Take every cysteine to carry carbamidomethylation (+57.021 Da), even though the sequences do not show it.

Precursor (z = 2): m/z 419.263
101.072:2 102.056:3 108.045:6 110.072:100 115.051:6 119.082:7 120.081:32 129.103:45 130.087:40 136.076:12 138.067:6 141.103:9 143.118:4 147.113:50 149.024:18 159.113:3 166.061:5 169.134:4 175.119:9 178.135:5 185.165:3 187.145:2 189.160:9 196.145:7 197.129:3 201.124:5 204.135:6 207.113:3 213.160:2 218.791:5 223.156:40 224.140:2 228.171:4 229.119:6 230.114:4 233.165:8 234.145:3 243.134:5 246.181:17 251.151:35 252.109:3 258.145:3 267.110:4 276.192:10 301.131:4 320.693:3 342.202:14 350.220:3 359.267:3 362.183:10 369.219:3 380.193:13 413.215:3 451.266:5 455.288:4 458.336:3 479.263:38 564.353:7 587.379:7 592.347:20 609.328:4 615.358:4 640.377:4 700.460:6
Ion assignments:
* 110.072 = Imm-H
* 147.113 = y1
* 129.103 = y1-H2O
* 130.087 = y1-NH3
* 223.156 = a2
* 479.263 = b4
* 251.151 = b2
* 592.347 = b5
* 246.181 = y2
* 342.202 = IEV internal
* 380.193 = b3
* 362.183 = b3-H2O
* 587.379 = y5
* 564.353 = a5
* 229.119 = EV internal
* 700.460 = y6
* 451.266 = a4
* 201.124 = EV-CO internal
* 243.134 = IE internal
* 455.288 = IEVI internal
* 228.171 = y2-H2O
* 359.267 = y3
* 458.336 = y4
* 185.165 = VI-CO internal
* 102.056 = Imm-E
* 213.160 = VI internal
Best candidate: HIEVIVK
Match confidence: 99%
Mods: none | Elemental formula: C39H68N10O10 | Calculated monoisotopic mass: 836.5120 Da | Explained intensity: 68% | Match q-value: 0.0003 | Neutral mass: 836.511 Da | Residues the ladder does not order: none

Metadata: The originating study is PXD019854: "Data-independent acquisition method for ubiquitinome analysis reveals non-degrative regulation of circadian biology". Taxon: Homo sapiens. Sample conditions: strain: U2OS; material: cells; treatment: MG132 (proteasome inhibitor); dose: 10 µM; time: 4 h; medium: DMEM with 10% fetal bovine serum; extract: diGly (K-ε-GG) antibody enrichment; fraction: pool P2. The digestion used trypsin. Instrument used: Q Exactive. Fragmentation used: HCD.